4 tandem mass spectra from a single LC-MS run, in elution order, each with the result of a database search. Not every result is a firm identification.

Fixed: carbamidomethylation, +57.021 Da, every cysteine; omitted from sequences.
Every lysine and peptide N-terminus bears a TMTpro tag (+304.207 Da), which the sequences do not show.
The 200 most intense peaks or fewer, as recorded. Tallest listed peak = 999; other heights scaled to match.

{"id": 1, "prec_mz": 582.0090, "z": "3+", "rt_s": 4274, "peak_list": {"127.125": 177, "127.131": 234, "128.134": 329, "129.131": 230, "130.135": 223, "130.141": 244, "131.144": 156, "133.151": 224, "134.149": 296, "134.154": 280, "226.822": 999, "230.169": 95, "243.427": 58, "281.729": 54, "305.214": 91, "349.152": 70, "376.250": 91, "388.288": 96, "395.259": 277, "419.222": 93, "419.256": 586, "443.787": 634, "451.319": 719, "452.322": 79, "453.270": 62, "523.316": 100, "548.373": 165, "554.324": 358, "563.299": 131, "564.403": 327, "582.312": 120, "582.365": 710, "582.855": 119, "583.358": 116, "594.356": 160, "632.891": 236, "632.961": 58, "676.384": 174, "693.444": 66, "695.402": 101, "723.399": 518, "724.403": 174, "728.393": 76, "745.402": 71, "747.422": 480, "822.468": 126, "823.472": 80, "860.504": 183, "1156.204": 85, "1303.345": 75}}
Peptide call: AFAEVQTELK
Conf.: 99%
Explained peaks:
| m/z | ion |
|---|---|
| 451.32 | y_1 |
| 723.40 | b_4 |
| 128.13 | reporter |
| 564.40 | y_2 |
| 134.15 | reporter |
| 134.15 | reporter |
| 130.14 | reporter |
| 127.13 | reporter |
| 129.13 | reporter |
| 133.15 | reporter |
| 130.14 | reporter |
| 127.13 | reporter |
| 724.40 | b_4 iso1 |
| 594.36 | b_3 |
| 131.14 | reporter |
| 822.47 | b_5 |
| 695.40 | a_4 |
| 523.32 | b_2 |
| 376.25 | b_1 |
| 305.21 | whole tag |
| 823.47 | b_5 iso1 |
| 452.32 | y_1 iso1 |
| 693.44 | y_3 |
| 453.27 | y_5-NH3 2+ |

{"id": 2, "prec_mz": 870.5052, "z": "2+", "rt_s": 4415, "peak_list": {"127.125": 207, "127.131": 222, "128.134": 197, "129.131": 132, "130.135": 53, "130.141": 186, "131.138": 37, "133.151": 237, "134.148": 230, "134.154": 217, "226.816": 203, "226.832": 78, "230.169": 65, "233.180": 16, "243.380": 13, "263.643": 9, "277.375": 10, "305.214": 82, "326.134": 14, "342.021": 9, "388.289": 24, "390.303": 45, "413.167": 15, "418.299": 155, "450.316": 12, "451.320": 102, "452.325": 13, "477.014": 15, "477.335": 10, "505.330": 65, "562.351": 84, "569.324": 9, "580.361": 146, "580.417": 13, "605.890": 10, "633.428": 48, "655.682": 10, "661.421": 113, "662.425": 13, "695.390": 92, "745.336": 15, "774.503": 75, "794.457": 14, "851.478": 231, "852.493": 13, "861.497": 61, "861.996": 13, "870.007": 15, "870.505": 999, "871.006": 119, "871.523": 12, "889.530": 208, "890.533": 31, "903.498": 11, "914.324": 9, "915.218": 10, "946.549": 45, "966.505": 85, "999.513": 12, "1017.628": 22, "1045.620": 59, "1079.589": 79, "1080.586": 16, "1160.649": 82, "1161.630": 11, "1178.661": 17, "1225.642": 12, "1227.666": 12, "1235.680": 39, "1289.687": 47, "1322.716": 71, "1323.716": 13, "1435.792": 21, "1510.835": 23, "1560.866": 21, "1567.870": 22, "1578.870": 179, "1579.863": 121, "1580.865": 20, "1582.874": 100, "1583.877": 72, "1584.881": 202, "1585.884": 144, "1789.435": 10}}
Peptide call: LAVENLTDEK
Conf.: 50%
Explained peaks:
| m/z | ion |
|---|---|
| 870.51 | prec 2+ |
| 133.15 | reporter |
| 134.15 | reporter |
| 127.13 | reporter |
| 134.15 | reporter |
| 127.13 | reporter |
| 128.13 | reporter |
| 130.14 | reporter |
| 418.30 | b_1 |
| 580.36 | y_2 |
| 129.13 | reporter |
| 871.01 | prec 2+ iso1 |
| 451.32 | y_1 |
| 695.39 | y_3 |
| 562.35 | y_2-H2O |
| 305.21 | whole tag |
| 1160.65 | b_8 |
| 1322.72 | y_9 |
| 861.50 | prec-H2O 2+ |
| 1045.62 | b_7 |
| 130.14 | reporter |
| 1289.69 | b_9 |
| 390.30 | a_1 |
| 131.14 | reporter |
| 1017.63 | a_7 |
| 452.33 | y_1 iso1 |
| 1323.72 | y_9 iso1 |
| 862.00 | prec-H2O 2+ iso1 |

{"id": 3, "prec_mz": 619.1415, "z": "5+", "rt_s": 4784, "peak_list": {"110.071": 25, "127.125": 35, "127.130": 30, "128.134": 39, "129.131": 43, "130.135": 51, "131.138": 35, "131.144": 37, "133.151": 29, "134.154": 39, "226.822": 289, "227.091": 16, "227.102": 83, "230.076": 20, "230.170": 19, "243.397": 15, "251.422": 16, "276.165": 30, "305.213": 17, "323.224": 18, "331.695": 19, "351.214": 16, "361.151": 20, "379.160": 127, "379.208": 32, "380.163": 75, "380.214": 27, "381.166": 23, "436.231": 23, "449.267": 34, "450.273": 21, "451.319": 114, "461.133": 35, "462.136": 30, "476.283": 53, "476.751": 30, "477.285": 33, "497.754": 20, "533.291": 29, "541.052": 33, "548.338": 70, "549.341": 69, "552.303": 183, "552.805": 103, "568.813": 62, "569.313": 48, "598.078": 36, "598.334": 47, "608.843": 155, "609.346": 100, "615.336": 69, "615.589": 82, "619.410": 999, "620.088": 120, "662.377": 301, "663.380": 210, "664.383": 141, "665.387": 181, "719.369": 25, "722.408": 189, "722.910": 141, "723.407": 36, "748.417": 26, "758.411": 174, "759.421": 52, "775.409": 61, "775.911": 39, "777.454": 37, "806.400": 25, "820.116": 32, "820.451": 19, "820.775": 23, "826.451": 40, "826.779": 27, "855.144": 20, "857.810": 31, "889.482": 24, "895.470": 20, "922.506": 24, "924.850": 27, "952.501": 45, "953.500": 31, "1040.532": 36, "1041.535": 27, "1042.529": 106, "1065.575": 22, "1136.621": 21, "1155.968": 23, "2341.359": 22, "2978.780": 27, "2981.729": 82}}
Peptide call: no reliable match

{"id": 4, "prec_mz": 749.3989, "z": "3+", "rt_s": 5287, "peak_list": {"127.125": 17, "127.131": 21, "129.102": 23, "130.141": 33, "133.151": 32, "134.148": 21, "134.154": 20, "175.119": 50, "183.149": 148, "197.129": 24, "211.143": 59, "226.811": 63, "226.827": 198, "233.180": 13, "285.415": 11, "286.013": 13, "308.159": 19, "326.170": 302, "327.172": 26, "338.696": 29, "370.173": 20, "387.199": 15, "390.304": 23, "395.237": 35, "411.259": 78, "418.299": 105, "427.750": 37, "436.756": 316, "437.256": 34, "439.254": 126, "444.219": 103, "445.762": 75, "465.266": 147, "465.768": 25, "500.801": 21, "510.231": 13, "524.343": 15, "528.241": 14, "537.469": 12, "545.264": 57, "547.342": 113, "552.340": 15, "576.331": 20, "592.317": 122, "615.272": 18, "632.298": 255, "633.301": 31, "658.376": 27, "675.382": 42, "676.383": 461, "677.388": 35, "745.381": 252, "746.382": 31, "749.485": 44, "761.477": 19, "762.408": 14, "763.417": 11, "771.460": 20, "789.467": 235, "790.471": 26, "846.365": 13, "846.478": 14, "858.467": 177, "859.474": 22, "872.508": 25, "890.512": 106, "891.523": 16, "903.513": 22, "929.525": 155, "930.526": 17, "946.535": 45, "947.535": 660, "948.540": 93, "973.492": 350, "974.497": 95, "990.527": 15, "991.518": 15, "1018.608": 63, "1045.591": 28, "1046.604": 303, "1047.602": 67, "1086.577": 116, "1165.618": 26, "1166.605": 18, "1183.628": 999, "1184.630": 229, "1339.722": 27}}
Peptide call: not identified

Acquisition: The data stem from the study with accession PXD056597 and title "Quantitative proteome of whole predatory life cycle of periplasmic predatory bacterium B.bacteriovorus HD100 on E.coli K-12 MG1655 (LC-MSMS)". The sample analysed here came from Bdellovibrio bacteriovorus HD100. Sample conditions: strain: HD100 and K-12 MG1655; material: cell pellet; genotype: wild type; medium: Ca/HEPES buffer. The proteins had been digested by trypsin. Instrument = Orbitrap Fusion Lumos.